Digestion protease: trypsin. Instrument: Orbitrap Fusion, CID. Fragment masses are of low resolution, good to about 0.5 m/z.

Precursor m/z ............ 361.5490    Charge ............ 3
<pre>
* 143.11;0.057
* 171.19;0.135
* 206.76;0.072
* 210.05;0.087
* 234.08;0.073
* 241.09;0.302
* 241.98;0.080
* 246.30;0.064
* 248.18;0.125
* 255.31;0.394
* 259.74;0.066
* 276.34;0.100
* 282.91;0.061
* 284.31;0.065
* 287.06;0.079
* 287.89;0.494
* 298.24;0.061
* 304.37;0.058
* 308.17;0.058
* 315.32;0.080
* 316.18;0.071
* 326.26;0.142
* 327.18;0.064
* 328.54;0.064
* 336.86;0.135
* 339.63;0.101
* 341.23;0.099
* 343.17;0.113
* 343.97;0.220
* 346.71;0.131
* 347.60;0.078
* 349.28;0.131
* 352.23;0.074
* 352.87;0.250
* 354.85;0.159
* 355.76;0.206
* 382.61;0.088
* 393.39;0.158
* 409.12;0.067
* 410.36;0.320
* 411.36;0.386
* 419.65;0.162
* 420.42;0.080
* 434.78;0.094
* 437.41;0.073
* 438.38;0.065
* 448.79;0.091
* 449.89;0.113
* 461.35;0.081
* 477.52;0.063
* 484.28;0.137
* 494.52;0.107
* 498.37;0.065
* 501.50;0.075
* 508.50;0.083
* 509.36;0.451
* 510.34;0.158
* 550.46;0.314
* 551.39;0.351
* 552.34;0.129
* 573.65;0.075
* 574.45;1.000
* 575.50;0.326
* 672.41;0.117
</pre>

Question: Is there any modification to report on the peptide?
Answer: Yes. Modification(s): a heavy SILAC label on K1 and a heavy SILAC label on R9.

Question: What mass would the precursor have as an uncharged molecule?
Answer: A neutral mass of 1081.625 Da follows from (m/z − 1.00728) × 3.

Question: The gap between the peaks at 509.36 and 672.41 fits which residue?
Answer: Gap of 163.05 observed, consistent with residue mass 163.06 for tyrosine (Y).

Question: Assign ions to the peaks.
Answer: 255.31: b5^2+ | 287.89: y4^2+ | 298.24: y2 | 336.86: b6^2+ | 355.76: prec-H2O^3+ | 393.39: b7^2+ or y3-H2O | 410.36: b4 | 411.36: y3 | 449.89: b8^2+ | 509.36: b5 | 510.34: b5 13C | 574.45: y4 | 575.50: y4 13C | 672.41: b6

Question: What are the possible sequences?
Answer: K[Label:13C(6)15N(2)]GDTVYILR[Label:13C(6)15N(4)], 90%

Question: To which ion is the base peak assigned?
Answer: The peak at m/z 574.45 belongs to y4, i.e. the last 4 residues (YILR), charge 1+.